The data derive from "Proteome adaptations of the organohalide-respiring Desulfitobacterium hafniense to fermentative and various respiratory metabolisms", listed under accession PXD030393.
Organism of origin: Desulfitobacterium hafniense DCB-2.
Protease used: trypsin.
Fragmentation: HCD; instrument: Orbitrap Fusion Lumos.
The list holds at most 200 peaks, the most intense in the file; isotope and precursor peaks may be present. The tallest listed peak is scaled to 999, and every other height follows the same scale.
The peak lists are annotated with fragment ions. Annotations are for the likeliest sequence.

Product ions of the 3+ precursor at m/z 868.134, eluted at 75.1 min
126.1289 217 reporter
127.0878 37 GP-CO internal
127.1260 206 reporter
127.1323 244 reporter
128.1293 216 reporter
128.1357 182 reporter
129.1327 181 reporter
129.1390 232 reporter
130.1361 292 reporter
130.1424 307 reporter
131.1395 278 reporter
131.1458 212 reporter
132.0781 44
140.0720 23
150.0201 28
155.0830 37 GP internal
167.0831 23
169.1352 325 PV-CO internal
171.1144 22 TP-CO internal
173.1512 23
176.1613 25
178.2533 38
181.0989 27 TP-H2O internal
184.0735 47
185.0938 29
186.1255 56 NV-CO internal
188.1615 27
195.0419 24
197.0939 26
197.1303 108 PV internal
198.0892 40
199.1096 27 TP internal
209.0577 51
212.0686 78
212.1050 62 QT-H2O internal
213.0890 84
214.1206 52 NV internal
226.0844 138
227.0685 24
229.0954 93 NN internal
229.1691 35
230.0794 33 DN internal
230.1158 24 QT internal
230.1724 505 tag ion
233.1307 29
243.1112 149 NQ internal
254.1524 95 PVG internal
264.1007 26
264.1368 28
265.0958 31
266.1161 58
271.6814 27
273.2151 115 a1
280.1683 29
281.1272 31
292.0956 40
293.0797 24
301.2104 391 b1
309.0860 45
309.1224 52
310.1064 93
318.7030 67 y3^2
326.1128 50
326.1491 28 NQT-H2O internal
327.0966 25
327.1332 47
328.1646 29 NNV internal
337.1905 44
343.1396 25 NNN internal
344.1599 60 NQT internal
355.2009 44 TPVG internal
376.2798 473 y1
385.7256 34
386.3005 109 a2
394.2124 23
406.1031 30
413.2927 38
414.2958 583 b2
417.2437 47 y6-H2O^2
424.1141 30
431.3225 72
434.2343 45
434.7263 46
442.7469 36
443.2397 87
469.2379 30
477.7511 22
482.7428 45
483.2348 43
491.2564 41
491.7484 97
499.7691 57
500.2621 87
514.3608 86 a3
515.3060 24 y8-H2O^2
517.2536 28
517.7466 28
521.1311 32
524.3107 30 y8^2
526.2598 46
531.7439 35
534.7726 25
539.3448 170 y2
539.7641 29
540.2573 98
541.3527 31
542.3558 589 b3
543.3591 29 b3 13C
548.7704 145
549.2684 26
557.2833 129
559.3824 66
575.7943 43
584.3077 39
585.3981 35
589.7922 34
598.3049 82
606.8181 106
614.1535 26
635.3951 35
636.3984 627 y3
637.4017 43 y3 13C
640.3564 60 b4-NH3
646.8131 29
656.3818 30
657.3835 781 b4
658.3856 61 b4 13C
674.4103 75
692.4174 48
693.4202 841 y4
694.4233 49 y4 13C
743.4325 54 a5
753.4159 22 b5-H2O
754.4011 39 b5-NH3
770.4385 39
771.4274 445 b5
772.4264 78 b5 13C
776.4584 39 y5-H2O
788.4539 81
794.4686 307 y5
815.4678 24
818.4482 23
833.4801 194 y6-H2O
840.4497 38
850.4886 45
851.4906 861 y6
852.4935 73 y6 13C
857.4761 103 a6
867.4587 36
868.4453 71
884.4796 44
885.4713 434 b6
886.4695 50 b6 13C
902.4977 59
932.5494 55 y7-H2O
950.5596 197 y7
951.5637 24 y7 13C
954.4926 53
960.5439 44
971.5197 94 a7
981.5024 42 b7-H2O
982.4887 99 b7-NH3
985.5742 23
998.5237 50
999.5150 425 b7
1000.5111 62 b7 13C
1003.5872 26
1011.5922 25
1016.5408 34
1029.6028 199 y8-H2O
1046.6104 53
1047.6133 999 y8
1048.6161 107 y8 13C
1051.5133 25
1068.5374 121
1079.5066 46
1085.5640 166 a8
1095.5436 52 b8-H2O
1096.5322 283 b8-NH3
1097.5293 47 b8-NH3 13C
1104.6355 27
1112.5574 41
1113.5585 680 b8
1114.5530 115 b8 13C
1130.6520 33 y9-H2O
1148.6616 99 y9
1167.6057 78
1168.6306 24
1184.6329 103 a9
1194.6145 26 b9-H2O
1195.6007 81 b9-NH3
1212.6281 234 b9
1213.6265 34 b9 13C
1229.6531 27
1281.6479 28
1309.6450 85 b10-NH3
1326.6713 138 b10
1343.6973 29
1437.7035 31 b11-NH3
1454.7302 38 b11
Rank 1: (tmt)-ALQDNNNNVNQTPVGTGPYK(tmt) (99%)
Modified residues: a TMT 6/10/11-plex tag on the N-terminus and a TMT 6/10/11-plex tag on K20; Formula: C106[13C]8H182N30[15N]2O37; Theoretical neutral mass: 2601.3553 Da; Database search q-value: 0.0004; Protein match: 4-phytase (Dhaf_0453, B8G1Z7); Protein's organism: Desulfitobacterium hafniense; Observed mass: 2601.380 Da; Residues whose order the peaks leave open: none